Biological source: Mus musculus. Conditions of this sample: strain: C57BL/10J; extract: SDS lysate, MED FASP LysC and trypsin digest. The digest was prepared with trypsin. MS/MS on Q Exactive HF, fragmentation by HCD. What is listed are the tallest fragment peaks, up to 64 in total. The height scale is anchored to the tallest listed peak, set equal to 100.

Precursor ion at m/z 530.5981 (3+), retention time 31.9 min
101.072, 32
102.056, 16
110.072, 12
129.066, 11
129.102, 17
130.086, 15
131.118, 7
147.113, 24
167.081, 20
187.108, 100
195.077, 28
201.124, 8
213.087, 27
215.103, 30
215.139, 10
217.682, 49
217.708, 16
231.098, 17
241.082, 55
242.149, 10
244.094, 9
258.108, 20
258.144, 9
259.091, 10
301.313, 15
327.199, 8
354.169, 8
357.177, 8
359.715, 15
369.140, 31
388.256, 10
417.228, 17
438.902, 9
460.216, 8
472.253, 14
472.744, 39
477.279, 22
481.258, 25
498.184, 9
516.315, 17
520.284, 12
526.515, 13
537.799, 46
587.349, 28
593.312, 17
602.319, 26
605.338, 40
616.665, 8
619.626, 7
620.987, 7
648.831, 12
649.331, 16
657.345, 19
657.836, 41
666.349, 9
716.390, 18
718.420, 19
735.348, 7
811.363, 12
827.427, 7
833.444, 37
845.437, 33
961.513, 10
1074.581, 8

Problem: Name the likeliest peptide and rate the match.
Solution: EEQELQDIQSRSK 99%

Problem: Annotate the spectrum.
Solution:
- 147.113: y1
- 477.279: y4
- 605.338: y5
- 718.420: y6
- 359.715: y6++
- 833.444: y7
- 417.228: y7++
- 961.513: y8
- 481.258: y8++
- 1074.581: y9
- 537.799: y9++
- 602.319: y10++
- 666.349: y11++
- 259.091: b2
- 129.102: y1-H2O
- 130.086: y1-NH3
- 472.253: y8-H2O++
- 472.744: y8-NH3++
- 593.312: y10-H2O++
- 657.345: y11-H2O++
- 657.836: y11-NH3++
- 241.082: b2-H2O
- 369.140: b3-H2O
- 498.184: b4-H2O
- 102.056: a1
- 231.098: a2
- 242.149: internal LQ
- 244.094: internal QD
- 258.108: internal EQ
- 357.177: internal LQD
- 101.072: imm Q

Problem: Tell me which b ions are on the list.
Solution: b2.

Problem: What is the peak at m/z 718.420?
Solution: That peak, m/z 718.420, is y6: the last 6 residues (IQSRSK), charge 1+.

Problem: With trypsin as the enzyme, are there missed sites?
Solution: Cleavage was missed after R11, for a total of 1.